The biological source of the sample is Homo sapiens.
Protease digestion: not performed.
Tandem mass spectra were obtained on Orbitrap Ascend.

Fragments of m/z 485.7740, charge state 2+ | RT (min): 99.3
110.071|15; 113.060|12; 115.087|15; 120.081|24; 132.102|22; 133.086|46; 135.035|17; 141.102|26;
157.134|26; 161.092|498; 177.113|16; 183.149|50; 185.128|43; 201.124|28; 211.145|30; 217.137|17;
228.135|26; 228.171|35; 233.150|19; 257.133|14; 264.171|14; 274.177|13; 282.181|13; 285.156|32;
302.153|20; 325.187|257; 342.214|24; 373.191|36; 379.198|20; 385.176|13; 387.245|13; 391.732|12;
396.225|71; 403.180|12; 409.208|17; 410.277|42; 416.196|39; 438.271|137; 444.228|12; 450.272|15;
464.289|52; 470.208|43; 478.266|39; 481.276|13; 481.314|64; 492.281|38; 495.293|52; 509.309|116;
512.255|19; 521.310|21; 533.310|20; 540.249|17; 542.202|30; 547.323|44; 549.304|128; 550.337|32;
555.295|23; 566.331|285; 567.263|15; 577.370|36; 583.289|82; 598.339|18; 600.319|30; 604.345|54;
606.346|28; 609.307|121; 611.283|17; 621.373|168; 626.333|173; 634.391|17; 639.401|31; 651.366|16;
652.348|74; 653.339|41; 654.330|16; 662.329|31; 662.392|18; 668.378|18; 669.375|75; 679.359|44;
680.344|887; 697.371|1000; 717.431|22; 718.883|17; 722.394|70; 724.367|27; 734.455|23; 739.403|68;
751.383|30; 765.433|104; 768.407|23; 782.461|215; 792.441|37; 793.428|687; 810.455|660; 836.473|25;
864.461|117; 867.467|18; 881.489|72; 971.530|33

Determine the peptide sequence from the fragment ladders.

Precursor neutral mass is 969.533 Da (m/z 485.7740, charge state 2+).

b series read N-terminus first; origin at a proton (1.007):
b 282.181: +281.174 = a gap (residues unknown)
b 396.225: +114.044 = N
b 509.309: +113.084 = L/I
b 566.331: +57.022 = G
b 697.371: +131.040 = M
b 810.455: +113.084 = L/I
b 881.489: +71.034 = A
End of the b ladder to MH+ - H2O: 71.04 = A

So far the sequence reads <gap 281.174>NLGMLAA, with masses in place of the unread parts. Leu and Ile weigh the same, so both are written L.

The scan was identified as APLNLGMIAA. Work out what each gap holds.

281.174 Da is APL, whose residues add up to 281.174.
Peptide mass: 969.532 Da (calculated).

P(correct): 0.98
Assigned peaks:
* 161.092 = y2
* 274.177 = y3
* 282.181 = b3
* 396.225 = b4
* 509.309 = b5
* 566.331 = b6
* 697.371 = b7
* 810.455 = b8
* 881.489 = b9
* 264.171 = b3-H2O
* 379.198 = b4-NH3
* 492.281 = b5-NH3
* 549.304 = b6-NH3
* 679.359 = b7-H2O
* 680.344 = b7-NH3
* 792.441 = b8-H2O
* 793.428 = b8-NH3
* 864.461 = b9-NH3
* 141.102 = a2
* 481.314 = a5
* 669.375 = a7
* 782.461 = a8
* 157.134 = int IA-CO
* 183.149 = int PL-CO
* 185.128 = int IA
* 211.145 = int PL
* 228.135 = int LN
* 285.156 = int NLG
* 302.153 = int LGM
* 325.187 = int PLN
* 373.191 = int GMIA
* 416.196 = int NLGM
* 438.271 = int PLNL
* 495.293 = int PLNLG
* 626.333 = int PLNLGM